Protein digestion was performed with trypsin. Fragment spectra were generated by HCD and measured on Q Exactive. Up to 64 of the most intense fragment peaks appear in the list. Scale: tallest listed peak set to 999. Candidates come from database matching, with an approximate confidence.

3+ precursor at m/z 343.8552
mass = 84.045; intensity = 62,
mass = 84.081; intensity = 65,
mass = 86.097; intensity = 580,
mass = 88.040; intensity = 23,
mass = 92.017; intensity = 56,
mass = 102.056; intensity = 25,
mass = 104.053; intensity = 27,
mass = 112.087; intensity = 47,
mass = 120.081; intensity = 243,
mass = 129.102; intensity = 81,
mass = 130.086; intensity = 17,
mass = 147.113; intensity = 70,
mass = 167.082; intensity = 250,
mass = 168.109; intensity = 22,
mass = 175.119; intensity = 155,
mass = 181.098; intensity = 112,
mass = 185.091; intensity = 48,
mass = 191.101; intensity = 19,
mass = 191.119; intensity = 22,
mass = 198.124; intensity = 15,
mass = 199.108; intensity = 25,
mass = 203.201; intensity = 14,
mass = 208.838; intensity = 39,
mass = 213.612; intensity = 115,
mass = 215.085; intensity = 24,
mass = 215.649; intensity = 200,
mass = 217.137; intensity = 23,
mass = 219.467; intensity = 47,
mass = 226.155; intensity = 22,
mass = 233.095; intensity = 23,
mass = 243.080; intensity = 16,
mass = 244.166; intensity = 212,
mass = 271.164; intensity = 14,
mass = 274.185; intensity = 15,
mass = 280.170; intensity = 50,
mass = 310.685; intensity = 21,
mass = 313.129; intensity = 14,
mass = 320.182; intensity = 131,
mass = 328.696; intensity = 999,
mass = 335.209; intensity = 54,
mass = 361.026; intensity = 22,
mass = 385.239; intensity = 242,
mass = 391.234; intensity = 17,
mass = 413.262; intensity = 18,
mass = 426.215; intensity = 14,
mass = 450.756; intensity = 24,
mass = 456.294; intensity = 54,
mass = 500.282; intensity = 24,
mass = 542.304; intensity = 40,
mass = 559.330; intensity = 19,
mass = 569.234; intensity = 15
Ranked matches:
- EMLPEVRR, 0.99
PTMs: none
Molecular formula: C43H76N14O13S
Calculated mass: 1028.5437 Da
Mass error: +0.1 ppm
Share of listed intensity explained: 61%
Backbone bonds with an ion: 6 of 7
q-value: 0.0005
Residues whose order the peaks leave open: V6-R7
Fragment matches: 84.045 immonium E-H2O | 86.097 immonium L/I | 102.056 a1 | 104.053 immonium M | 112.087 immonium R-NH3 | 175.119 y1 | 215.649 y3²⁺ | 219.467 y5³⁺ | 233.095 a2 | 243.080 b2-H2O | 271.164 y4-H2O²⁺ | 280.170 y4²⁺ | 320.182 y5-NH3²⁺ | 328.696 y5²⁺ | 385.239 y6²⁺ | 413.262 y3-NH3 | 450.756 y7²⁺ | 542.304 y4-NH3 | 559.330 y4